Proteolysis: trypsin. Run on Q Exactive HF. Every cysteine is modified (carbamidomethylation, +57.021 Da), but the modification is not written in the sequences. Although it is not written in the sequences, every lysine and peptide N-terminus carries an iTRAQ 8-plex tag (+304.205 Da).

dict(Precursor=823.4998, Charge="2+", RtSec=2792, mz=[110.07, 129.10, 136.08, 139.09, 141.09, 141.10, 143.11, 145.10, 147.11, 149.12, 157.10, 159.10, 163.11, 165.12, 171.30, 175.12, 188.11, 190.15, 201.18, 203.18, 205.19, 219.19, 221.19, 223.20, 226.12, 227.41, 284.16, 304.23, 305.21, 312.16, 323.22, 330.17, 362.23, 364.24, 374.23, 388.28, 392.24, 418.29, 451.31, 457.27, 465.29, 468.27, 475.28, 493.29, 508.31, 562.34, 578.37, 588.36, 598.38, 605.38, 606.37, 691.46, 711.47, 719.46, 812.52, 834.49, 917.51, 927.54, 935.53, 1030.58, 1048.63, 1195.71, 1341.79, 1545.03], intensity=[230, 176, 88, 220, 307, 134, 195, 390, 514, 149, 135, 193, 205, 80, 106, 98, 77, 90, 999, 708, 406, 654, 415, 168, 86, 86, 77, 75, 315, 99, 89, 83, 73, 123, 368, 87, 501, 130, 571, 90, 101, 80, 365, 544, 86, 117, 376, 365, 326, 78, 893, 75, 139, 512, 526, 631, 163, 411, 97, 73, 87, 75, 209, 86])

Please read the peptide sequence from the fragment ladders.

The precursor's neutral mass is 1644.985 Da, given m/z 823.4998 and charge 2+.

y series from the C-terminal end, starting value H2O + H+ (19.018):
y1 451.31: +432.29 = K(+304.21)
y2 598.38: +147.07 = F
y3 711.47: +113.09 = L/I
y4 812.52: +101.05 = T
y5 927.54: +115.02 = a gap consistent with D
End of the y ladder to MH+: 718.45 = a gap, not read here

Start at 1.007 (a proton) and follow the b series from the N-terminus:
b1 392.24: +391.23 = S with the terminal +304.21
b2 493.29: +101.05 = T
b3 606.37: +113.08 = L/I
b4 719.46: +113.09 = L/I
b5 834.49: +115.03 = a gap consistent with D
b6 935.53: +101.04 = T
b7 1048.63: +113.10 = L/I
From the final b ion to the full peptide (MH+, water subtracted): 579.35 = possibly F + K(+304.21), or K(+304.21) + M(+15.99) (order not shown)

Partial sequence: STLL<115.03>TLFK. Each L may be isoleucine.

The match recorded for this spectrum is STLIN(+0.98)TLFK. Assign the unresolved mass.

Gap 115.03 -> N(+0.98) (115.027)
Total: 1644.991 Da calculated, 1644.985 Da from the precursor.

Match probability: 0.99
Fragment assignments: 392.24: b1, 451.31: y1, 465.29: a2, 475.28: b2-H2O, 493.29: b2, 578.37: a3, 588.36: b3-H2O, 598.38: y2, 606.37: b3, 691.46: a4, 711.47: y3, 719.46: b4, 812.52: y4, 834.49: b5, 917.51: b6-H2O, 927.54: y5, 935.53: b6, 1048.63: b7